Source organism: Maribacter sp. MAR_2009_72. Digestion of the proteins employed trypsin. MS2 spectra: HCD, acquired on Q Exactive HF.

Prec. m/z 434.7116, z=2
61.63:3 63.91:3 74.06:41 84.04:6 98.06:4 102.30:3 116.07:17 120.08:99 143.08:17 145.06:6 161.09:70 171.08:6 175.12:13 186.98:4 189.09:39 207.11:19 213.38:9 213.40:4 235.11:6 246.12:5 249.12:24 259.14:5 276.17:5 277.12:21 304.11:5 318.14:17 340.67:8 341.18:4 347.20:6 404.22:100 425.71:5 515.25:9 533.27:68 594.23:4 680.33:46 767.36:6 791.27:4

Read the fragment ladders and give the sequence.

Precursor record: m/z 434.7116 | charge 2+ | neutral mass 867.409 Da.

Series: y; read from: C-terminus; start: water plus a proton (19.018):
y1 175.12: +156.10 = R
y2 276.17: +101.05 = T
y3 347.20: +71.03 = A
y4 404.22: +57.02 = G
y5 533.27: +129.05 = E
y6 680.33: +147.06 = F
y7 767.36: +87.03 = S
From the end of the y ladder to the whole peptide (MH+): 101.06 = T

The peptide in the match is TSFEGATR, at 867.409 Da by calculation.

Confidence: 99%
Assigned peaks: {"a1": 74.06, "immonium E-18": 84.04, "immonium F": 120.08, "a2": 161.09, "b2-18": 171.08, "y1": 175.12, "b2": 189.09, "internal SF-28": 207.11, "internal SF": 235.11, "internal FE-28": 249.12, "y2-17": 259.14, "y2": 276.17, "internal FE": 277.12, "b3-18": 318.14, "y6^2": 340.67, "y3": 347.20, "y4": 404.22, "parent-18^2": 425.71, "y5-18": 515.25, "y5": 533.27, "y6": 680.33, "y7": 767.36}